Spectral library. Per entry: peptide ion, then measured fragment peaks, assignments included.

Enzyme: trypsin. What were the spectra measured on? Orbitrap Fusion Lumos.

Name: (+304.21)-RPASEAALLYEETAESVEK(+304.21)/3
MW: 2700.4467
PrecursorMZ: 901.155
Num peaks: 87
136.075 100 immonium Y
226.815 283
226.831 200
230.170 27
231.098 34 ET internal
232.176 40
233.180 87
249.159 51 LY-CO internal
277.155 33 LY internal
293.113 81 YE internal
298.138 26
302.135 28 ETA internal
305.213 106 cleaved tag
305.880 23
324.456 22
342.129 49 EET-H2O internal
360.139 25 EET internal
376.251 151
388.286 48
422.156 58 YEE internal
451.319 525 y1
458.762 69 b6²⁺
461.316 70 b1
480.283 102
490.295 279
494.279 395 b7²⁺
536.825 173
550.822 873 b8²⁺
562.353 115 y2-H2O
575.384 201
580.362 800 y2
593.366 76
603.378 518
604.381 826
607.364 999 b9²⁺
679.429 339 y3
688.896 445 b10²⁺
753.416 680 b11²⁺
760.472 77
766.461 592 y4
769.455 70
770.455 261
787.464 188
788.466 781
817.938 569 b12²⁺
818.439 723 b12²⁺ isotope
859.456 432 b13-H2O²⁺
868.460 362 b13²⁺
873.556 434
883.541 437
895.493 550
903.983 102 b14²⁺
904.480 212 b14²⁺ isotope
966.542 314 y6
968.502 170 b15²⁺
987.553 155 b7
1003.011 154 b16-H2O²⁺
1012.018 48 b16²⁺
1012.524 102 b16²⁺ isotope
1053.047 36 b17-NH3²⁺
1067.586 180 y7
1072.642 125 a8
1100.636 269 b8
1178.620 44 y8-H2O
1185.728 177 a9
1196.636 81 y8
1213.717 264 b9
1262.657 60
1271.165 109
1273.668 48
1308.677 35
1325.676 64 y9
1345.692 38
1348.794 62 a10
1376.785 84 b10
1377.785 90 b10 isotope
1477.839 49 a11
1488.730 47 y10
1505.830 85 b11
1506.832 88 b11 isotope
1584.833 31
1606.874 34 a12
1607.874 42 a12 isotope
1634.873 68 b12
1635.877 75 b12 isotope
2252.147 31
2382.195 38
Estimated probability: 98%

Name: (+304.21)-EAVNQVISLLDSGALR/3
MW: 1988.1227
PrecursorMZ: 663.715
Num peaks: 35
118.811 64
175.119 126 y1
196.066 71
213.159 53 VI internal
226.816 853
226.832 278
236.541 50
242.077 81
243.405 80
259.103 382
302.684 117
320.032 62
341.144 127
416.261 92 y4
431.733 224
434.256 238 b1
481.266 862
503.292 766 y5
505.294 854 b2
530.807 119
537.810 57
604.361 909 b3
618.320 516 y6
718.403 115 b4
731.402 609 y7
745.457 71
758.950 66
761.389 76
844.489 562 y8
862.455 999
915.524 754
932.464 64
961.527 274
1028.609 592
1127.667 97
Estimated probability: 99%

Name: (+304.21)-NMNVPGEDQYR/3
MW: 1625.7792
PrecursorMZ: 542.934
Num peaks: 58
226.812 88
226.828 180
233.180 15
243.349 17
244.093 17 DQ internal
246.091 19 MN internal
246.755 16
256.129 18
267.141 29
284.125 63 PGE internal
300.160 60
305.215 40 cleaved tag
310.163 47
321.154 40 y2-NH3
323.225 39
338.183 33 y2
345.697 32
359.696 19
382.208 55
399.152 79 PGED internal
418.256 27
419.257 602 b1
432.696 286 y7²⁺
445.274 51
448.230 27 y3-H2O
451.321 48
466.241 237 y3
491.257 38
509.198 21
522.303 101 a2
527.207 23 PGEDQ internal
549.297 30
550.298 489 b2
581.267 127 y4
619.319 36
636.345 146 a3
647.370 30
661.344 22
663.338 49
664.341 965 b3
690.272 22 PGEDQY internal
693.318 22
694.318 25
710.311 91 y5
732.913 45
733.410 49
734.403 31
735.410 115 a4
763.406 88 b4
767.331 546 y6
793.389 31
822.478 22
846.373 46 y7-H2O
847.352 69 y7-NH3
864.384 999 y7
936.559 17
1290.806 18
1303.681 29
Estimated probability: 99%

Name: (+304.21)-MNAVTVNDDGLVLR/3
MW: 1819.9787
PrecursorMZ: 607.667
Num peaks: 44
149.045 103
167.055 99
173.128 83 VT-CO internal
201.123 97 VT internal
221.085 220
225.043 474
226.043 285
226.812 328
226.828 906
239.094 506
288.201 80 y2
299.061 254
305.215 99 cleaved tag
370.124 64
396.227 63
411.231 69
436.255 137 b1
438.263 69
451.319 231
508.342 144
522.301 72 a2
550.298 646 b2
557.377 359 y5
579.377 109
593.340 161 a3
621.335 999 b3
672.403 183 y6
720.402 224 b4
745.250 56
745.339 77
772.837 69
787.432 159 y7
803.444 112 b5-H2O
805.402 183
821.453 90 b5
884.440 86 y8-NH3
901.471 382 y8
904.470 171
912.434 71
1000.545 170 y9
1101.591 226 y10
1307.069 69
1375.992 68
1547.884 67
Estimated probability: 99%

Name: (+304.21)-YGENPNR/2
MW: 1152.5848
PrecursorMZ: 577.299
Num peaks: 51
175.119 86 y1
212.103 26
226.825 66
229.130 10
232.178 15
239.095 20
272.136 33 y2-NH3
285.009 30
299.062 26
305.214 22 cleaved tag
326.184 18
352.162 52
355.070 71
369.188 119 y3-NH3
386.215 85 y3
415.037 10
418.997 13
440.283 28 a1
449.179 10
468.278 60 b1
483.231 75 y4-NH3
494.205 10
500.257 180 y4
506.297 29
525.300 31 b2
549.338 19
568.296 16 precursor-H2O²⁺
568.787 37 precursor-NH3²⁺
591.225 10
608.249 17
626.348 33 a3
629.302 12 y5
654.342 113 b3
669.297 16 y6-NH3
671.369 13
686.320 59 y6
723.364 16
740.388 29 a4
751.359 12 b4-NH3
768.385 177 b4
837.358 17
849.381 27
975.431 101
976.432 149
979.465 44
992.456 393
993.456 999
997.467 363
1021.453 32
1022.454 75
1025.459 24
Estimated probability: 99%